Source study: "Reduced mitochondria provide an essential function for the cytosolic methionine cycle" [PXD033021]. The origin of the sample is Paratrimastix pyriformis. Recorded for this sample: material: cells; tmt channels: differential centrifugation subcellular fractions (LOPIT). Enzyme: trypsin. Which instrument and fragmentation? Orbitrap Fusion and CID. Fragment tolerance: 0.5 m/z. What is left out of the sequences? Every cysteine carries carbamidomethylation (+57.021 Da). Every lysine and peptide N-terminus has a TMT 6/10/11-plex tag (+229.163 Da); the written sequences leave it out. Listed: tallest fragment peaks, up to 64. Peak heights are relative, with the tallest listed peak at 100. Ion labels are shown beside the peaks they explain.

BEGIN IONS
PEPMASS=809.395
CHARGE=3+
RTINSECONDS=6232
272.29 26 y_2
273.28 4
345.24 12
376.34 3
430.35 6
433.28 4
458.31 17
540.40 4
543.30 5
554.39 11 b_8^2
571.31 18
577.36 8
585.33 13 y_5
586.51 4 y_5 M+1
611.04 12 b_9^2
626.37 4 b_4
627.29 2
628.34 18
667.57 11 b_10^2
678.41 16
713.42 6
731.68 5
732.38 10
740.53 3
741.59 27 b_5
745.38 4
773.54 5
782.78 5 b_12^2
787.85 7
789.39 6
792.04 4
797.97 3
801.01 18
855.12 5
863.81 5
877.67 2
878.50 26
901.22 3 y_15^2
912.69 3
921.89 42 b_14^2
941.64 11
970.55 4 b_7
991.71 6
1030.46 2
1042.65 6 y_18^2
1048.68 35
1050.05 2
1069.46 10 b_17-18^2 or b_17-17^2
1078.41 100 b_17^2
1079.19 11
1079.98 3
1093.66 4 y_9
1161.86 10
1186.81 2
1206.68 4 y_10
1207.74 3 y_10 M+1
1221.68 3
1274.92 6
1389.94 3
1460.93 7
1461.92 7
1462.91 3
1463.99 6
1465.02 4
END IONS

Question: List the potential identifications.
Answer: LPADDNDHLLETYDPTDPR (confidence 0.99)